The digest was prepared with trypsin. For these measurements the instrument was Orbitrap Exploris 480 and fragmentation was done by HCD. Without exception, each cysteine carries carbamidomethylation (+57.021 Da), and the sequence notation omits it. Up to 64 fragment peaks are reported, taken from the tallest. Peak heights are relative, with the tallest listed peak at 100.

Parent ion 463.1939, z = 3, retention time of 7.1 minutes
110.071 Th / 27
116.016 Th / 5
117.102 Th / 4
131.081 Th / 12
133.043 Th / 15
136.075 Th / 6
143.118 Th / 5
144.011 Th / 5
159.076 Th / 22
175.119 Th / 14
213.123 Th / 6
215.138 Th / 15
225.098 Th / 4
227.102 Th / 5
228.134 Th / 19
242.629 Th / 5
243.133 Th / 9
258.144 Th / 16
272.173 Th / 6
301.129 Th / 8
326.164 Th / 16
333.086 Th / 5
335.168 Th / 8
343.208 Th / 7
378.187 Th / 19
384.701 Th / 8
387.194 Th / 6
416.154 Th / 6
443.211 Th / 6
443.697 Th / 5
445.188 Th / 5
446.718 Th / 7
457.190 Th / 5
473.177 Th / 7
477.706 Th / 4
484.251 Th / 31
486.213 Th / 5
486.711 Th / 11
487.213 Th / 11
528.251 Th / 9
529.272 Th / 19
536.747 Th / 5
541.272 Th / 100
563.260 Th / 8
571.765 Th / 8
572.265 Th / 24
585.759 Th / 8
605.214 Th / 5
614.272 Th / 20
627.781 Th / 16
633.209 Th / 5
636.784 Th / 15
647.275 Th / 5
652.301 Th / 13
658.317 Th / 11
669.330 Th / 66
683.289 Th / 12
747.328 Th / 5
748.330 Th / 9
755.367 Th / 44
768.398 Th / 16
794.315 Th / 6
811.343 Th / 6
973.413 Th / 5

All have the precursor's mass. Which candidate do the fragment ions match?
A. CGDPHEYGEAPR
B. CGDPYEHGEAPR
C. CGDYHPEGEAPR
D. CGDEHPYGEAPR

Option: C; peptide: CGDYHPEGEAPR. b and y ions with a match: 8 for A, 8 for B, 13 for C and 8 for D.

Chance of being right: 0.99
Annotated peaks: 755.367 (y(7)) | 110.071 (immonium H) | 614.272 (y(11)²⁺) | 529.272 (y(5)) | 378.187 (y(7)²⁺) | 133.043 (a(1)) | 175.119 (y(1)) | 658.317 (y(6)) | 528.251 (y(9)²⁺) | 585.759 (y(10)²⁺) | 343.208 (y(3)) | 446.718 (y(8)²⁺) | 473.177 (int. GDYH) | 416.154 (int. DYH) | 136.075 (immonium Y) | 272.173 (y(2)) | 605.214 (a(5)) | 633.209 (b(5)) | 333.086 (b(3)) | 457.190 (precursor-H2O³⁺)